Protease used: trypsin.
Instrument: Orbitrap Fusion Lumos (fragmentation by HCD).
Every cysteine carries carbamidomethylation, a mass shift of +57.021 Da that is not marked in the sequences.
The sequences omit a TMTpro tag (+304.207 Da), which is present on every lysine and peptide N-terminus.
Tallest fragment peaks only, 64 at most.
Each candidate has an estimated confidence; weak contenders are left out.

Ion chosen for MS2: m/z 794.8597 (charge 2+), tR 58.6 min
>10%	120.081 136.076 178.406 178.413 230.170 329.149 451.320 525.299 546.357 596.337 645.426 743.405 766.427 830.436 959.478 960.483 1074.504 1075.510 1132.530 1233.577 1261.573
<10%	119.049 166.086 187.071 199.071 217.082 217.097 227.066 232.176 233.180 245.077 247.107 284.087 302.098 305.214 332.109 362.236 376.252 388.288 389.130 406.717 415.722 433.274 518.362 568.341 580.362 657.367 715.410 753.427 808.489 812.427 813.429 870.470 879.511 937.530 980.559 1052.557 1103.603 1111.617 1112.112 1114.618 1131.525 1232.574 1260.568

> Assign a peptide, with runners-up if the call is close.
1. GYAFSEDGEYF [confident]

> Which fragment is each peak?
120.081 [Imm-F]; 136.076 [Imm-Y]; 166.086 [y1+]; 187.071 [internal GE]; 199.071 [internal SE-H2O]; 217.082 [internal SE]; 227.066 [internal ED-H2O]; 245.077 [internal ED]; 284.087 [internal EDG-H2O]; 302.098 [internal EDG]; 305.214 [whole tag]; 329.149 [y2+]; 332.109 [internal SED]; 362.236 [b1+]; 389.130 [internal SEDG]; 525.299 [b2+]; 568.341 [a3+]; 596.337 [b3+]; 715.410 [a4+]; 743.405 [b4+]; 812.427 [b5-H2O+]; 830.436 [b5+]; 959.478 [b6+]; 1074.504 [b7+]; 1075.510 [b7+ isotope]; 1131.525 [b8+]; 1232.574 [a9+]; 1260.568 [b9+]